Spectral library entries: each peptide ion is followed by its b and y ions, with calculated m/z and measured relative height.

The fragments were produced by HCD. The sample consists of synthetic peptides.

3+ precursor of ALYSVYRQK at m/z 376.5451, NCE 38
147.113 (100%) (y1)
185.128 (11%) (b2)
275.171 (13%) (y2)
431.272 (16%) (y3)
594.336 (55%) (y4)
693.404 (29%) (y5)
780.436 (57%) (y6)

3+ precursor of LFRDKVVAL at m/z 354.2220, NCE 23
132.102 (74%) (y1)
203.139 (19%) (y2)
261.160 (2%) (b2)
302.207 (2%) (y3)
330.695 (3%) (b5++)
380.229 (19%) (b6++)
400.753 (8%) (y7++)
417.261 (2%) (b3)
429.763 (32%) (b7++)
465.282 (89%) (b8++)
474.287 (100%) (y8++)
532.288 (8%) (b4)
660.383 (12%) (b5)
759.451 (22%) (b6)

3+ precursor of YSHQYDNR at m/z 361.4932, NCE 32
175.119 (22%) (y1)
289.162 (100%) (y2)
388.162 (4%) (b3)
404.189 (19%) (y3)
416.688 (16%) (y6++)
460.204 (12%) (y7++)
567.252 (28%) (y4)
679.283 (8%) (b5)
695.311 (56%) (y5)

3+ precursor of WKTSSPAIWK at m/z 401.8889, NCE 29
147.113 (30%) (y1)
223.642 (2%) (y3++)
307.687 (80%) (y5++)
315.182 (17%) (b2)
333.192 (100%) (y2)
344.177 (4%) (b6++)
351.203 (1%) (y6++)
416.229 (5%) (b3)
446.276 (41%) (y3)
503.261 (1%) (b4)
509.290 (1%) (y9++)
517.313 (67%) (y4)
590.293 (15%) (b5)
614.366 (42%) (y5)
701.398 (3%) (y6)
758.383 (3%) (b7)
788.430 (4%) (y7)
871.467 (1%) (b8)
889.478 (4%) (y8)

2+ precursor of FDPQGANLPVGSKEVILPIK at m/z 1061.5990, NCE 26
147.113 (1%) (y1)
357.250 (18%) (y3)
470.334 (5%) (y4)
488.214 (1%) (b4)
545.235 (2%) (b5)
583.418 (1%) (y5)
616.273 (5%) (b6)
682.486 (1%) (y6)
730.315 (3%) (b7)
753.966 (1%) (y14++)
789.485 (1%) (y15++)
811.529 (1%) (y7)
817.996 (4%) (y16++)
826.936 (1%) (b16++)
843.400 (16%) (b8)
882.025 (1%) (y17++)
883.478 (1%) (b17++)
930.551 (100%) (y18++)
932.004 (1%) (b18++)
939.624 (1%) (y8)
988.065 (1%) (y19++)
988.546 (3%) (b19++)
1026.656 (1%) (y9)
1039.521 (2%) (b10)
1083.677 (3%) (y10)
1279.798 (26%) (y12)
1392.882 (3%) (y13)
1506.925 (3%) (y14)
1577.963 (1%) (y15)
1634.984 (2%) (y16)
1652.864 (1%) (b16)
1765.948 (2%) (b17)

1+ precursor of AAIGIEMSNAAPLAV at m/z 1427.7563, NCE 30
256.166 (14%) (b3)
313.187 (55%) (b4)
399.260 (96%) (y4)
426.271 (22%) (b5)
470.297 (23%) (y5)
555.314 (41%) (b6)
887.429 (39%) (b9)
958.466 (100%) (b10)
1029.503 (35%) (b11)

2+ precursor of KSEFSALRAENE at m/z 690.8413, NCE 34
148.060 (7%) (y1)
216.134 (13%) (b2)
262.103 (6%) (y2)
345.177 (11%) (b3)
460.253 (4%) (b8++)
492.245 (5%) (b4)
560.293 (6%) (b10++)
579.277 (2%) (b5)
617.315 (6%) (b11++)
618.284 (16%) (y5)
650.314 (3%) (b6)
731.368 (17%) (y6)
763.398 (3%) (b7)
802.405 (25%) (y7)
889.437 (69%) (y8)
919.500 (3%) (b8)
990.537 (2%) (b9)
1036.506 (63%) (y9)
1119.579 (4%) (b10)
1165.548 (49%) (y10)
1252.580 (100%) (y11)